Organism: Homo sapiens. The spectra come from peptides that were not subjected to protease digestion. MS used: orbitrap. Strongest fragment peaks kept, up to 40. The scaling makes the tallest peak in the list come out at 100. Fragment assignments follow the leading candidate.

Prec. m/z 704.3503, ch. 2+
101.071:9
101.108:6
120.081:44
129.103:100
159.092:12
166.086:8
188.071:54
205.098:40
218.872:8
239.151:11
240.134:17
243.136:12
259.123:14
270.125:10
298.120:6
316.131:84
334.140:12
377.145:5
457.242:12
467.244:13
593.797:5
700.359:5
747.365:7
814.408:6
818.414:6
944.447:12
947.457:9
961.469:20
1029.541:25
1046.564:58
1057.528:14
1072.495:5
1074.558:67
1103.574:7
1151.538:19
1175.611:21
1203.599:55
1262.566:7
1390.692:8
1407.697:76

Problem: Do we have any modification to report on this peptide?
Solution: No modification to report.

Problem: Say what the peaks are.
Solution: 205.098 (y1 +W); 334.140 (y2 +E); 1151.538 (y9); 457.242 (b4); 700.359 (b6 +KD); 814.408 (b7 +N); 961.469 (b8 +F); 1074.558 (b9 +L); 1203.599 (b10 +E); 316.131 (y2-H2O); 1262.566 (y10-NH3); 239.151 (b2-H2O); 240.134 (b2-NH3); 944.447 (b8-NH3); 1057.528 (b9-NH3); 593.797 (b10-NH3^2+); 101.108 (a1); 1046.564 (a9); 1175.611 (a10); 1407.697 (precursor); 243.136 (internal-LE); 377.145 (internal-DNF); 101.071 (imm(Q)); 120.081 (imm(F)); 159.092 (imm(W))

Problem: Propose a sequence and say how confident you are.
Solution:
1. KQAEKDNFLEW - secure, 99%